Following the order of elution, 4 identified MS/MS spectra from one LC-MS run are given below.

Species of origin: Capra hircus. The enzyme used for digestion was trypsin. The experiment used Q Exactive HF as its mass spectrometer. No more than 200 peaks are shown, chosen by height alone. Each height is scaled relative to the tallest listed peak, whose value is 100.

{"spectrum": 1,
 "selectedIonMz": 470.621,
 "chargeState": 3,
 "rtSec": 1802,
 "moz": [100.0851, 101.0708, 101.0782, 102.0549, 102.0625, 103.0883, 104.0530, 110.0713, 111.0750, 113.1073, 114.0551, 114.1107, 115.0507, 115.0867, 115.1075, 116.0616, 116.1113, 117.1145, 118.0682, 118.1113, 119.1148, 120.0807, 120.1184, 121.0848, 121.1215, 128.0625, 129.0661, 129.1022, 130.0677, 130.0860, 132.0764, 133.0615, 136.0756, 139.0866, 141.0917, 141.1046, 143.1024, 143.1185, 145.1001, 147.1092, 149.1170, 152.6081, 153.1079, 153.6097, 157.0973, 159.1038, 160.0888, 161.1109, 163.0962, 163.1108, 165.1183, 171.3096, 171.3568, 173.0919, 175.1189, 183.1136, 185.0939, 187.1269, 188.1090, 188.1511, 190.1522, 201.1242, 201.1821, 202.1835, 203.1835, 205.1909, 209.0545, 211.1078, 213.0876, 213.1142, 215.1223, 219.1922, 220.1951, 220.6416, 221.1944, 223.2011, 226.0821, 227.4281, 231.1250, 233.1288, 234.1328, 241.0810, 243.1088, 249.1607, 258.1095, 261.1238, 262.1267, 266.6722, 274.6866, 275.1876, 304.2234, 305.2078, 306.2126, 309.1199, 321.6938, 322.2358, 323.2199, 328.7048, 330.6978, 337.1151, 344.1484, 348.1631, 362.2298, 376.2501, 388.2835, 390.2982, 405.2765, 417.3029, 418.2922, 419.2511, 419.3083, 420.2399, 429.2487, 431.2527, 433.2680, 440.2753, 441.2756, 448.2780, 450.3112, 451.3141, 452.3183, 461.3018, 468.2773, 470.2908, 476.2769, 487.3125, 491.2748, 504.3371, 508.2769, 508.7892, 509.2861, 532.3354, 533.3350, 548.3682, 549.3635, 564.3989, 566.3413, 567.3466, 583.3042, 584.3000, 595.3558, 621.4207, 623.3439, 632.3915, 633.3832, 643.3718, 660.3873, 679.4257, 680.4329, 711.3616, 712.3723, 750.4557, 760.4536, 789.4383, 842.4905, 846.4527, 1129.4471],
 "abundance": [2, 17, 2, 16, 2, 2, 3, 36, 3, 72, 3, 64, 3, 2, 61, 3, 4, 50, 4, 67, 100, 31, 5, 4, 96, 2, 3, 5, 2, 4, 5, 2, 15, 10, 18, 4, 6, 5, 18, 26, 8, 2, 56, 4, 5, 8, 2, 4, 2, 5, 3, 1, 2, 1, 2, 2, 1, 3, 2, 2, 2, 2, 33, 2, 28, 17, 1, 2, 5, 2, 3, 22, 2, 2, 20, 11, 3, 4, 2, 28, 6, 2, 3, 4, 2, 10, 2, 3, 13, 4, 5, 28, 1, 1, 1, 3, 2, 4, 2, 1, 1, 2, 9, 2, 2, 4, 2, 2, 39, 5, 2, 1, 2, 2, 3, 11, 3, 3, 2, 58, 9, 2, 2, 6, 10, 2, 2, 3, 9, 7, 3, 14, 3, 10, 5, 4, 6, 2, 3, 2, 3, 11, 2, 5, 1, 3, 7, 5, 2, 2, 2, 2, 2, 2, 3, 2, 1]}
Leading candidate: [iTRAQ8plex]-INQEGLK[iTRAQ8plex]
Certainty: high
Calculated monoisotopic mass: 1408.8499 Da
Order not shown by the fragments: none
Fragment matches: [(119.1148, "tag reporter"), (121.1215, "tag reporter"), (113.1073, "tag reporter"), (118.1113, "tag reporter"), (114.1107, "tag reporter"), (115.1075, "tag reporter"), (451.3141, "y1"), (117.1145, "tag reporter"), (418.2922, "b1"), (305.2078, "cleaved tag"), (101.0708, "Q immonium"), (102.0549, "E immonium"), (532.3354, "b2"), (621.4207, "y3"), (452.3183, "y1 iso1"), (660.3873, "b3"), (120.1184, "tag reporter"), (632.3915, "a3"), (390.2982, "a1"), (116.1113, "tag reporter"), (564.3989, "y2"), (643.3718, "b3-NH3"), (504.3371, "a2"), (533.3350, "b2 iso1"), (846.4527, "b5"), (750.4557, "y4"), (431.2527, "y5-NH3^2"), (789.4383, "b4"), (306.2126, "cleaved tag iso1")]

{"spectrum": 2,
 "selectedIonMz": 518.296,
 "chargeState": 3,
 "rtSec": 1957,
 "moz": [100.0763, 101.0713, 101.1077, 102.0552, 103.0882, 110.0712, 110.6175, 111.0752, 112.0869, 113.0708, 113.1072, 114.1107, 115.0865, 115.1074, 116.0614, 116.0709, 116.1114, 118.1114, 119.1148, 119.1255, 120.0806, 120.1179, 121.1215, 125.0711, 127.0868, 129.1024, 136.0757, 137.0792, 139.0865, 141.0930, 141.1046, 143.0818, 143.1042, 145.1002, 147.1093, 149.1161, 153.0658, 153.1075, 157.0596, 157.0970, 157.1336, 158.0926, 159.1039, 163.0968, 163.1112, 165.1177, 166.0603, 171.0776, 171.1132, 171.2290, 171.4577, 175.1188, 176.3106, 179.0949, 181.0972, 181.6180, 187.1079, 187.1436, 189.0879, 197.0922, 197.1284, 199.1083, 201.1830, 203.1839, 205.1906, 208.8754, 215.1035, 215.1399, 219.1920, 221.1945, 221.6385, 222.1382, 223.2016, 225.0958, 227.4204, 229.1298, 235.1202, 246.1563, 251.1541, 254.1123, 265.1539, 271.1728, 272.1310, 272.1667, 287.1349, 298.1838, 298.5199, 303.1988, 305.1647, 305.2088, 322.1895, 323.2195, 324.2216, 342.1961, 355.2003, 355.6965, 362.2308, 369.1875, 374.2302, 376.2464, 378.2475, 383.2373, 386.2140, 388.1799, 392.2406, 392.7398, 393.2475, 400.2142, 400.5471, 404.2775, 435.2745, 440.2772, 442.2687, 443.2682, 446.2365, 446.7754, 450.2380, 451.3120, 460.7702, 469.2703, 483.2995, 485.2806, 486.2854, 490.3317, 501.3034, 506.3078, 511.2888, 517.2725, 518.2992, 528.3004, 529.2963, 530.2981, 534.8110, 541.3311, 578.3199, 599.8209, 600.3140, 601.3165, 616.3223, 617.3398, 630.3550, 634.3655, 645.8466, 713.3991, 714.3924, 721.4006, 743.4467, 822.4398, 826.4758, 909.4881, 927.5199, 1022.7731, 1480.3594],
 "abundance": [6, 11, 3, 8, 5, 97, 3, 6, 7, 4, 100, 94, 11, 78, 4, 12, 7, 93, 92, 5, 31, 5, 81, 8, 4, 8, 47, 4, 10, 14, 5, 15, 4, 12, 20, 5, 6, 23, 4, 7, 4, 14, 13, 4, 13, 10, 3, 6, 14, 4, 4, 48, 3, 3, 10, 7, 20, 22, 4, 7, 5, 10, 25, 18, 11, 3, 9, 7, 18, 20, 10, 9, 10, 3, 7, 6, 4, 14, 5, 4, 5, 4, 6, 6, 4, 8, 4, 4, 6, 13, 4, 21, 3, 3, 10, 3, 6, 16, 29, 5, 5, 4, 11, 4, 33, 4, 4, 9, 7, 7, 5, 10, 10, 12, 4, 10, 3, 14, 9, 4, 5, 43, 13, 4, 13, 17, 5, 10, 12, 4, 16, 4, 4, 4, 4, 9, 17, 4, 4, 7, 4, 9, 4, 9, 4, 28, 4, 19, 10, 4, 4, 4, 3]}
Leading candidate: [iTRAQ8plex]-SHPTILDVPNR
Certainty: high
Calculated monoisotopic mass: 1551.8676 Da
Order not shown by the fragments: P9-N10
Fragment matches: [(113.1072, "tag reporter"), (110.0712, "H immonium"), (114.1107, "tag reporter"), (118.1114, "tag reporter"), (119.1148, "tag reporter"), (121.1215, "tag reporter"), (115.1074, "tag reporter"), (175.1188, "y1"), (485.2806, "y4"), (392.2406, "b1"), (600.3140, "y5"), (529.2963, "b2"), (369.1875, "y3-NH3"), (158.0926, "y1-NH3"), (501.3034, "a2"), (486.2854, "y4 iso1"), (386.2140, "y3"), (355.2003, "b4-H2O^2"), (826.4758, "y7"), (713.3991, "y6"), (116.1114, "tag reporter"), (112.0869, "R-NH3 immonium"), (272.1310, "y2-NH3"), (111.0752, "H immonium iso1"), (511.2888, "b2-H2O"), (120.1179, "tag reporter"), (265.1539, "b2^2"), (534.8110, "b7^2"), (927.5199, "y8"), (601.3165, "y5 iso1"), (393.2475, "b1 iso1"), (530.2981, "b2 iso1"), (342.1961, "y9^3")]

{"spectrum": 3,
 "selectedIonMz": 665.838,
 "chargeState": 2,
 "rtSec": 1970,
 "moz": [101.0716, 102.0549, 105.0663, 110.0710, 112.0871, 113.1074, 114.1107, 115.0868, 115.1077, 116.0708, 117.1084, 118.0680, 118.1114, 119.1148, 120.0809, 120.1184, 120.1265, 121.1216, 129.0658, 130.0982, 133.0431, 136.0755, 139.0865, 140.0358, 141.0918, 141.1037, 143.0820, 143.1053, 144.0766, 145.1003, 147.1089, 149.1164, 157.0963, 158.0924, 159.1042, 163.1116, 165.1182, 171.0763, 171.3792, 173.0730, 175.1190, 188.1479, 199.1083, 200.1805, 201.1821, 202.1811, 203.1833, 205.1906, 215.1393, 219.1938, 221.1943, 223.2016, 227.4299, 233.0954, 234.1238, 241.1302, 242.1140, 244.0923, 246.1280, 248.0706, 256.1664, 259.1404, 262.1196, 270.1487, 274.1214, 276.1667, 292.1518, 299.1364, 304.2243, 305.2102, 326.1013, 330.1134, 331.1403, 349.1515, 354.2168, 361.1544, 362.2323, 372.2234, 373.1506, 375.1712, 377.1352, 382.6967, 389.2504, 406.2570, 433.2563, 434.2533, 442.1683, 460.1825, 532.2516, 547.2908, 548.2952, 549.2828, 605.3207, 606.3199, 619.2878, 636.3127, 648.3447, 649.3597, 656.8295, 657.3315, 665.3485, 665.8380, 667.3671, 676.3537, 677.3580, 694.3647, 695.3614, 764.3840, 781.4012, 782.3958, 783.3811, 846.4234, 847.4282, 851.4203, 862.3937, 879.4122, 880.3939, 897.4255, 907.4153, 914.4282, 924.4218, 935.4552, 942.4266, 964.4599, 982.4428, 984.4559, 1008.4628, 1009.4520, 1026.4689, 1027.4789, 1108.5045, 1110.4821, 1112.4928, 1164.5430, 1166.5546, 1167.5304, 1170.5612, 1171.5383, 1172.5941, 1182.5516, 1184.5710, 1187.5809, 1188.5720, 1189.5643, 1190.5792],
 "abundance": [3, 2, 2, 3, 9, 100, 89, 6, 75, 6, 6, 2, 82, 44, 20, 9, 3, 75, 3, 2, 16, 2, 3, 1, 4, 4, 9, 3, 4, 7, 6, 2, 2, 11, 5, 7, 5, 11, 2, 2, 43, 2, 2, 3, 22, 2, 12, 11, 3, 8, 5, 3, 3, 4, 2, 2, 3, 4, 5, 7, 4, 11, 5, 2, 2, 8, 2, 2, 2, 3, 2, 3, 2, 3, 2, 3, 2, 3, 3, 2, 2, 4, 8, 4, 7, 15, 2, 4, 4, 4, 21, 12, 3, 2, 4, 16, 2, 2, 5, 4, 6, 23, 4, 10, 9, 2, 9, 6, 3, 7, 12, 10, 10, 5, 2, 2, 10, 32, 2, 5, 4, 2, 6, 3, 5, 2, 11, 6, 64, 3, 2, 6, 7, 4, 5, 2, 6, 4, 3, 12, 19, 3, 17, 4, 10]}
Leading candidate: [iTRAQ8plex]-ENFSC[Carbamidomethyl]LTR
Certainty: high
Calculated monoisotopic mass: 1329.6654 Da
Order not shown by the fragments: none
Fragment matches: [(113.1074, "tag reporter"), (114.1107, "tag reporter"), (118.1114, "tag reporter"), (121.1216, "tag reporter"), (115.1077, "tag reporter"), (119.1148, "tag reporter"), (175.1190, "y1"), (897.4255, "y7"), (665.8380, "precursor^2"), (548.2952, "b2"), (133.0431, "C(cam) immonium"), (636.3127, "y5"), (434.2533, "b1"), (549.2828, "y4"), (783.3811, "y6"), (259.1404, "y2-NH3"), (158.0924, "y1-NH3"), (880.3939, "y7-NH3"), (112.0871, "R-NH3 immonium"), (120.1184, "tag reporter"), (695.3614, "b3"), (276.1667, "y2"), (389.2504, "y3"), (782.3958, "b4"), (942.4266, "b5"), (764.3840, "b4-H2O"), (117.1084, "tag reporter"), (656.8295, "precursor-H2O^2"), (914.4282, "a5"), (406.2570, "a1"), (657.3315, "precursor-H2O^2 iso1"), (619.2878, "y5-NH3"), (532.2516, "y4-NH3"), (924.4218, "b5-H2O"), (372.2234, "y3-NH3"), (305.2102, "cleaved tag"), (349.1515, "int NFS"), (361.1544, "int SC[Carbamidomethyl]L"), (375.1712, "int C[Carbamidomethyl]LT"), (879.4122, "y7-H2O"), (331.1403, "int NFS-H2O"), (102.0549, "E immonium")]

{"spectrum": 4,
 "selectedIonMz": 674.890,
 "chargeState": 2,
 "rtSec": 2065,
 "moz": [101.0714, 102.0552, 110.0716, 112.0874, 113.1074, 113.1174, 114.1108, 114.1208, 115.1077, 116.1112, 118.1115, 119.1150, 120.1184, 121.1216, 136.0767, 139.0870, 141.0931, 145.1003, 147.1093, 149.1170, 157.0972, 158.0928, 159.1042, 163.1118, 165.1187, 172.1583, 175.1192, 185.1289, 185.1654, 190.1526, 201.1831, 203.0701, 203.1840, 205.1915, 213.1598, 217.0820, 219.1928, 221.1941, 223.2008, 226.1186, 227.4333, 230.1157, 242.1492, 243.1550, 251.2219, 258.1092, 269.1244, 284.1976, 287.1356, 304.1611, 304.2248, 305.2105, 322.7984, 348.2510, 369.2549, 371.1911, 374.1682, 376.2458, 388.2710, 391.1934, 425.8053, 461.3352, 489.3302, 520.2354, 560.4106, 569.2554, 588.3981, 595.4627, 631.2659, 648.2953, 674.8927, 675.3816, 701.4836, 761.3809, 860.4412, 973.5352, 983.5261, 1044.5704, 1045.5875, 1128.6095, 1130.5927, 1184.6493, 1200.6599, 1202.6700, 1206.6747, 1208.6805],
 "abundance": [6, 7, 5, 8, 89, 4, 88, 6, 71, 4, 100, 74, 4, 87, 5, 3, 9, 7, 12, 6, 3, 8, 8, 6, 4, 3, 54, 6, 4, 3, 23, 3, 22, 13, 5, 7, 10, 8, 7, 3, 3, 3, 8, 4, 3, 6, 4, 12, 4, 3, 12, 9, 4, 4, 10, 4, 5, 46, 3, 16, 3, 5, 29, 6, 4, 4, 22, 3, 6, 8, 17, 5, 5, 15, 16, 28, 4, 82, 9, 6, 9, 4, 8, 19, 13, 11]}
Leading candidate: [iTRAQ8plex]-ALVIQESER
Certainty: high
Calculated monoisotopic mass: 1347.7665 Da
Order not shown by the fragments: none
Fragment matches: [(118.1115, "tag reporter"), (113.1074, "tag reporter"), (114.1108, "tag reporter"), (121.1216, "tag reporter"), (119.1150, "tag reporter"), (115.1077, "tag reporter"), (175.1192, "y1"), (376.2458, "b1"), (489.3302, "b2"), (973.5352, "y8"), (588.3981, "b3"), (674.8927, "precursor^2"), (860.4412, "y7"), (391.1934, "y3"), (761.3809, "y6"), (305.2105, "cleaved tag"), (112.0874, "R-NH3 immonium"), (158.0928, "y1-NH3"), (648.2953, "y5"), (102.0552, "E immonium"), (631.2659, "y5-NH3"), (101.0714, "Q immonium"), (520.2354, "y4"), (114.1208, "tag reporter"), (701.4836, "b4"), (461.3352, "a2"), (374.1682, "y3-NH3"), (113.1174, "tag reporter"), (116.1112, "tag reporter"), (348.2510, "a1"), (560.4106, "a3"), (371.1911, "int IQE"), (120.1184, "tag reporter"), (287.1356, "y2-NH3"), (304.1611, "y2")]